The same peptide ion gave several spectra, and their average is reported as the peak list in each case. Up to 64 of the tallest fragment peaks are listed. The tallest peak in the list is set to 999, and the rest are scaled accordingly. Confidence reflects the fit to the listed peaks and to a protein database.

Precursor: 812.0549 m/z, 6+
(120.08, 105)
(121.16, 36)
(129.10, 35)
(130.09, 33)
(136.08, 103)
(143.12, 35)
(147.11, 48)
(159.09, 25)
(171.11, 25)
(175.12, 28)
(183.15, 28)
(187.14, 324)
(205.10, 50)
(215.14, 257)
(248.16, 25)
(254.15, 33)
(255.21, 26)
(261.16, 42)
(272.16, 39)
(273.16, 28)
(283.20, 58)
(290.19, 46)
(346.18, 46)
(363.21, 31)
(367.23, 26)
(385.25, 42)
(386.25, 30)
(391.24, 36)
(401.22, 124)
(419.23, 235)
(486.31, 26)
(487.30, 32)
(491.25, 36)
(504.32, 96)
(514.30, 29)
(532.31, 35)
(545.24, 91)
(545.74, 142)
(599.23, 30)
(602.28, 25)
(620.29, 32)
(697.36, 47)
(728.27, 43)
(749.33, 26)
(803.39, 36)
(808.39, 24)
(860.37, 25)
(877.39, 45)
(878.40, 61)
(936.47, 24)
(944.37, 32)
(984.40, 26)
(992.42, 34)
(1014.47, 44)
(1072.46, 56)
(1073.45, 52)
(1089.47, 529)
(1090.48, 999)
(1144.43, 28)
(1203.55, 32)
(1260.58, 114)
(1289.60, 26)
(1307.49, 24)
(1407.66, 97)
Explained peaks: 147.11 y(1) +K, 261.16 y(2) +N, 491.25 y(4) +ET, 620.29 y(5) +E, 749.33 y(6) +E, 877.39 y(7) +Q, 992.42 y(8) +D, 1089.47 y(9) +P, 545.24 y(9) 2+, 129.10 y(1)-H2O, 130.09 y(1)-NH3, 602.28 y(5)-H2O, 860.37 y(7)-NH3, 419.23 internal TLFG, 486.31 internal QKTK, 599.23 internal PDQEE, 728.27 internal PDQEEE, 120.08 F immonium, 136.08 Y immonium, 159.09 W immonium
Peptide matches:
1. E[Glu->pyro-Glu]SGYEM[Oxidation]GDVQKTKLAAIEAEWETQPAPAAFTLFGIPDQEEETNK - 0.60

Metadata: Sample organism: Escherichia coli. Fragmentation was done with HCD.